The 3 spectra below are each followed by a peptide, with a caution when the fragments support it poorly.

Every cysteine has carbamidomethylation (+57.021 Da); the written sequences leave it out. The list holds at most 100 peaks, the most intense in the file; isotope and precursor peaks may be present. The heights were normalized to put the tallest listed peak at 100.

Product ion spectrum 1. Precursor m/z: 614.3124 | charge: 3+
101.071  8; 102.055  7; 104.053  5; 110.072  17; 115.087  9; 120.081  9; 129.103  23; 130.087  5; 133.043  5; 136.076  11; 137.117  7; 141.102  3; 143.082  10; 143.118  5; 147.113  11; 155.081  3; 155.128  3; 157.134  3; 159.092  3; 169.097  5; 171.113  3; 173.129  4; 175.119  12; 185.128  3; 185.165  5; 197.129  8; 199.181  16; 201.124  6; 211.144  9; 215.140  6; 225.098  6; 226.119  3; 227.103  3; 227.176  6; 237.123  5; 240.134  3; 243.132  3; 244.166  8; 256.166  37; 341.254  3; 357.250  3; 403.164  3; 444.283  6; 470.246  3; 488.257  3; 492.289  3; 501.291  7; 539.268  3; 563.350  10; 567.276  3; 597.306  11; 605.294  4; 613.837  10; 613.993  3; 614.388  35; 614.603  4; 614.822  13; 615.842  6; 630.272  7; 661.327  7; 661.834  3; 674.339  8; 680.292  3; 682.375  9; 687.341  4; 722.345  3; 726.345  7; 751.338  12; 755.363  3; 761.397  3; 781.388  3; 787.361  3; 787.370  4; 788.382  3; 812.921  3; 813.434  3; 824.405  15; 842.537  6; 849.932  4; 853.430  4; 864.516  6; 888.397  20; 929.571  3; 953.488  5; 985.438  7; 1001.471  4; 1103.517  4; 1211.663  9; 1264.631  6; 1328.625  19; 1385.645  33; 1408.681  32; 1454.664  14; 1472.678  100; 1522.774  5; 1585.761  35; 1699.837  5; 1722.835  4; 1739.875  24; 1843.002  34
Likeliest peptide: AALISGPETLHAQM(+15.99)TER - very strong, 99%
Modifications: oxidation on M14
Molecular formula: C77H129N23O27S
Explained intensity: 44%
Labelled peaks: 1472.68 -> y13, 256.17 -> b3, 1585.76 -> y14, 1385.65 -> y12, 1408.68 -> y13-CH4SO, 888.40 -> y7, 1328.63 -> y11, 110.07 -> immonium H, 824.41 -> y7-CH4SO, 1454.66 -> y13-H2O, 751.34 -> y6, 175.12 -> y1, 143.08 -> b2, 115.09 -> a2, 101.07 -> immonium Q, 102.06 -> immonium E, 1264.63 -> y11-CH4SO, 104.05 -> immonium M, 687.34 -> y6-CH4SO, 849.93 -> y15++, 1001.47 -> y8

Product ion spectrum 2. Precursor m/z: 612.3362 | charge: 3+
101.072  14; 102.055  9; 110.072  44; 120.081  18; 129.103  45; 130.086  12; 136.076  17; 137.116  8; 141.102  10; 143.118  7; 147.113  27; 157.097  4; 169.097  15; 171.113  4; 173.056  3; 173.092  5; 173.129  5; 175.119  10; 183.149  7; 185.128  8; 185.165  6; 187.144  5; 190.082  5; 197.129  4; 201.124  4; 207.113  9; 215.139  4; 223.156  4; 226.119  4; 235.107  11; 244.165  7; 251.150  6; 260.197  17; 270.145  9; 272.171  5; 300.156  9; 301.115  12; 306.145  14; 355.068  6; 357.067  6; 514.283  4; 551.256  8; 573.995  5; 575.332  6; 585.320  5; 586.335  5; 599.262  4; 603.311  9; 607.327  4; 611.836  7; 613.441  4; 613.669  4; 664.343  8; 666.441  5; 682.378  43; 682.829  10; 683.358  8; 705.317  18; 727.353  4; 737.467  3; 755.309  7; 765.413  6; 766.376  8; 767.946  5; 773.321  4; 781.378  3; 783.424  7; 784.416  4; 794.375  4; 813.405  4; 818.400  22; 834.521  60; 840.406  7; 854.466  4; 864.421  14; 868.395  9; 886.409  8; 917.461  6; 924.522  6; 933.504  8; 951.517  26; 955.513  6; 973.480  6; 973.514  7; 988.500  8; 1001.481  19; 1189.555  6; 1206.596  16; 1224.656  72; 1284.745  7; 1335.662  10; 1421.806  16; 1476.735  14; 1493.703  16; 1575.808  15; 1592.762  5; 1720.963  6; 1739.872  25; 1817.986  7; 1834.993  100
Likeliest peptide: DGQLHIAEHPAGHLVLK - very strong, 99%
Modifications: none
Molecular formula: C82H131N25O23
Explained intensity: 41%
Labelled peaks: 1834.99 -> prec, 834.52 -> y8, 129.10 -> y1-H2O, 110.07 -> immonium H, 147.11 -> y1, 1001.48 -> b9, 260.20 -> y2, 1421.81 -> y13, 1575.81 -> b15, 864.42 -> b8, 1476.74 -> b14, 101.07 -> immonium Q, 301.12 -> b3, 130.09 -> y1-NH3, 102.06 -> immonium E, 664.34 -> b6, 551.26 -> b5, 1284.75 -> y12, 973.48 -> a9, 575.33 -> PAGHLV internal, 574.00 -> y16+++, 586.34 -> y11++, 767.95 -> y14++, 226.12 -> PAG internal, 737.47 -> y7, 173.06 -> b2

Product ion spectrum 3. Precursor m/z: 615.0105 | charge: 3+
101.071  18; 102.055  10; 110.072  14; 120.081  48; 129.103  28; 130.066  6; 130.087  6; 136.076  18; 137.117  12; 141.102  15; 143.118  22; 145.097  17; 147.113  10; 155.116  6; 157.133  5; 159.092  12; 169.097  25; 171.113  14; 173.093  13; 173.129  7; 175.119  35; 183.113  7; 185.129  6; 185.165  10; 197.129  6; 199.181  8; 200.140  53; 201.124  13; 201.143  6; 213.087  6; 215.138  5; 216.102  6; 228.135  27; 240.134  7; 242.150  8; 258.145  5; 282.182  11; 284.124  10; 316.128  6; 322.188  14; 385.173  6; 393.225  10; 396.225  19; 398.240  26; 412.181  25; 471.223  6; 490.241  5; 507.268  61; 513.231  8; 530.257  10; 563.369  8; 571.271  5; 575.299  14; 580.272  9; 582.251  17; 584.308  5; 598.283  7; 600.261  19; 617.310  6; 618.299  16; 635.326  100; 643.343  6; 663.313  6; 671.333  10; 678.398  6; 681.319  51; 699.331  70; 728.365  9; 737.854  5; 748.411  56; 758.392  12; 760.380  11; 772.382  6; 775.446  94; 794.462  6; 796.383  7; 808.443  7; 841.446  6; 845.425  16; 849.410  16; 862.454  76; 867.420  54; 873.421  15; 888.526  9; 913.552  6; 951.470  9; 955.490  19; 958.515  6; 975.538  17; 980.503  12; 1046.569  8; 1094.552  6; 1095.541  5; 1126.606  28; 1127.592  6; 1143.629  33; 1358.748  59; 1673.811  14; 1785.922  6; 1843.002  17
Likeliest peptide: VQLENELDILKSTVNK - weak, 60%
Labelled peaks: 200.14 -> a2, 129.10 -> y1-H2O, 228.14 -> b2, 101.07 -> immonium Q, 147.11 -> y1, 102.06 -> immonium E, 808.44 -> y14++, 201.14 -> a2 13C, 130.09 -> y1-NH3, 584.31 -> b5

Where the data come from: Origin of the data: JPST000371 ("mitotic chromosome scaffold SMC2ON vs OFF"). Sample: Gallus gallus. Proteins were proteolysed with trypsin. Acquisition was done on LTQ Orbitrap Velos.